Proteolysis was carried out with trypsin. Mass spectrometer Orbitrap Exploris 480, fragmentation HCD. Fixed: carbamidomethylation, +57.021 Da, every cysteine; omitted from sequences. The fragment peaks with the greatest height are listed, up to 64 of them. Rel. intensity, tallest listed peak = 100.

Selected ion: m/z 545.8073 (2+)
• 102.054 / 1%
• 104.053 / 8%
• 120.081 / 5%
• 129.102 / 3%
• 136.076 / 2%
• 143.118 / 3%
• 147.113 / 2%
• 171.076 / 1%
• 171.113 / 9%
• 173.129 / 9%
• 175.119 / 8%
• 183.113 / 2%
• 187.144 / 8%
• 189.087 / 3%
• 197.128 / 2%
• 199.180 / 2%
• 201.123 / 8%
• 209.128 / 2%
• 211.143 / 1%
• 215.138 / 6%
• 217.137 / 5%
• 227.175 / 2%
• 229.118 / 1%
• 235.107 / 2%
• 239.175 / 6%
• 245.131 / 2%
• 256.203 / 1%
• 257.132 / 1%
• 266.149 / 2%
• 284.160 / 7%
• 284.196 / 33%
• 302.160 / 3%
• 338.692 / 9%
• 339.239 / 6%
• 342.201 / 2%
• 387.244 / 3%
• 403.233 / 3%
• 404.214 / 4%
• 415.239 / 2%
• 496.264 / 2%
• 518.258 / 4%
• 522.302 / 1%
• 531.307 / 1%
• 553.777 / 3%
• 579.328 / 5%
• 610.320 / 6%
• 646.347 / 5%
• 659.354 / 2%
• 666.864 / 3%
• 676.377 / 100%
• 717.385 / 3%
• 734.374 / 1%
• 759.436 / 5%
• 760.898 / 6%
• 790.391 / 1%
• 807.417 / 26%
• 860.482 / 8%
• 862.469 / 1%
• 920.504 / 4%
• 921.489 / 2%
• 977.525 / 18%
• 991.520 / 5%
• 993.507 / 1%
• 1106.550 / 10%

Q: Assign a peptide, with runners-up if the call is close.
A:
1) IGIMPGSIFR | 0.99

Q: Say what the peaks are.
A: 175.119: y1 | 522.302: y4 | 579.328: y5 | 676.377: y6 | 338.692: y6^2 | 807.417: y7 | 404.214: y7^2 | 920.504: y8 | 977.525: y9 | 171.113: b2 | 284.196: b3 | 415.239: b4 | 659.354: y6-NH3 | 790.391: y7-NH3 | 143.118: a2 | 256.203: a3 | 387.244: a4 | 217.137: IM-CO internal | 245.131: IM internal | 104.053: Imm-M | 120.081: Imm-F
Likely co-fragmented peptide: ISTLLDMTLKDVER (3+, m/z 545.30): 201.123: b2 | 403.233: y3 | 518.258: y4 | 646.347: y5 | 759.436: y6 | 860.482: y7 | 991.520: y8 | 1106.550: y9